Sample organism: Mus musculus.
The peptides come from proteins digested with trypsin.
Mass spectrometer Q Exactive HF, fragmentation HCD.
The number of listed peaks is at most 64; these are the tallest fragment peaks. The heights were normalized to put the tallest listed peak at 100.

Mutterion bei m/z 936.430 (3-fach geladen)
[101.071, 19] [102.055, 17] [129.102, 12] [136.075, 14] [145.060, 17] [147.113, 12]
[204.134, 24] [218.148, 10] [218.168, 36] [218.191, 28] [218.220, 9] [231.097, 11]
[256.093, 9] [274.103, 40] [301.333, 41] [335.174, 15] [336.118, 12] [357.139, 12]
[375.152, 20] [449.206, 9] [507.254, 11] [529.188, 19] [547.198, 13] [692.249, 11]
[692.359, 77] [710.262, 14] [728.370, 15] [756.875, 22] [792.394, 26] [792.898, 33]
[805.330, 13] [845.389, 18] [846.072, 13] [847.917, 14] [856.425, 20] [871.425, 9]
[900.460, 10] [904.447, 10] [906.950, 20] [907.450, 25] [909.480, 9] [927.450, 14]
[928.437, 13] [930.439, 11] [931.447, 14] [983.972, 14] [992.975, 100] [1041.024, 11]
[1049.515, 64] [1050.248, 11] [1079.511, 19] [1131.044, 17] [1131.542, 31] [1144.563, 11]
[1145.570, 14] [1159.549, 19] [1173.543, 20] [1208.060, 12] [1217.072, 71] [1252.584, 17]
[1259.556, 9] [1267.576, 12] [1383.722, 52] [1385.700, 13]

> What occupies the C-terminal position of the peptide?
It is lysine (K).

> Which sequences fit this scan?
  SGETN(deam)GYLDGTQAEPAAGPRTPETAMGK [high]

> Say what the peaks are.
992.975: y20++, 692.359: y14++, 1217.072: y24++, 1049.515: y21++, 1383.722: y14, 274.103: b3, 792.898: y16++ iso1, 1131.542: y22++ iso1, 792.394: y16++, 907.450: y18++ iso1, 204.134: y2, 756.875: y15++, 856.425: y17++, 906.950: y18++, 375.152: b4, 1159.549: y23++, 101.071: immonium Q, 529.188: b6-H2O, 1131.044: y22++, 145.060: b2, 102.055: immonium E, 335.174: y3, 847.917: y17-NH3++, 1145.570: y11 iso1, 710.262: b7, 136.075: immonium Y, 983.972: y20-H2O++, 547.198: b6, 805.330: b8-H2O, 1208.060: y24-H2O++, 357.139: b4-H2O, 129.102: y1-H2O, 147.113: y1, 336.118: int(N(deam)GY), 1267.576: y25++, 507.254: y5, 930.439: p-H2O+++, 692.249: b7-H2O, 1144.563: y11, 231.097: int(ET), 256.093: b3-H2O, 449.206: int(N(deam)GYL)